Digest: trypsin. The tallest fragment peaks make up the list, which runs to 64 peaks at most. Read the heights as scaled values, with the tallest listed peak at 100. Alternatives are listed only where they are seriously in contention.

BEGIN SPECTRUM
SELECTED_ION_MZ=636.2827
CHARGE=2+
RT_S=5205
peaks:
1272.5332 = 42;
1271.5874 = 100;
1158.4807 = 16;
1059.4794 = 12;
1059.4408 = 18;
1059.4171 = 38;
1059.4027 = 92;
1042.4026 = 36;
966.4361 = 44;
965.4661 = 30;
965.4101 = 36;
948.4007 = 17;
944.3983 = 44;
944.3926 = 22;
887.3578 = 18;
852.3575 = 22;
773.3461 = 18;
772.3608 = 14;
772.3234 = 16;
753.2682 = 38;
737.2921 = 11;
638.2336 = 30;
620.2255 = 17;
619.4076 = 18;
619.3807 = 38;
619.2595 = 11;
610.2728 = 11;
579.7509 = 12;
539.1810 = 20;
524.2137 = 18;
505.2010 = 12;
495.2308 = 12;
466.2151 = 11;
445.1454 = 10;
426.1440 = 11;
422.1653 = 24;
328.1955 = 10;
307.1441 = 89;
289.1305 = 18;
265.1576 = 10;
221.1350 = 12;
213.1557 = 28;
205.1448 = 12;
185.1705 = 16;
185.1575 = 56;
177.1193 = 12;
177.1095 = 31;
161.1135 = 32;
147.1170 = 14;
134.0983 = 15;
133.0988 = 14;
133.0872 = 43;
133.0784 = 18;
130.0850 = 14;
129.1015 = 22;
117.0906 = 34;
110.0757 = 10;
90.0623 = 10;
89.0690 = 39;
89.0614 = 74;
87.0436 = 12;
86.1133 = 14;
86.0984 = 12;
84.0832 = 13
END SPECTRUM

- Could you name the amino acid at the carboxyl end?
  That is lysine (K).

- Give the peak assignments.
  {"86.0984": "Imm-L/I", "129.1015": "y1-H2O", "130.0850": "y1-NH3", "213.1557": "b2", "289.1305": "y2-H2O", "307.1441": "y2", "422.1653": "y3", "579.7509": "y10 2+", "887.3578": "y7", "944.3926": "y8", "948.4007": "b9-NH3", "1042.4026": "y9-NH3", "1059.4171": "y9", "1158.4807": "y10"}

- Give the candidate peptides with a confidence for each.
  LVN[Deamidated]GDHNVDC[Carbamidomethyl]K
Certainty: confident

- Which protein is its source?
  Alkylphosphonate utilization protein (HGK51_04255, A0ABD7CCA4, Helicobacter pylori), residues 83 to 93 (other genes whose proteins hold it: 2).

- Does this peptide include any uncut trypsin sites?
  None.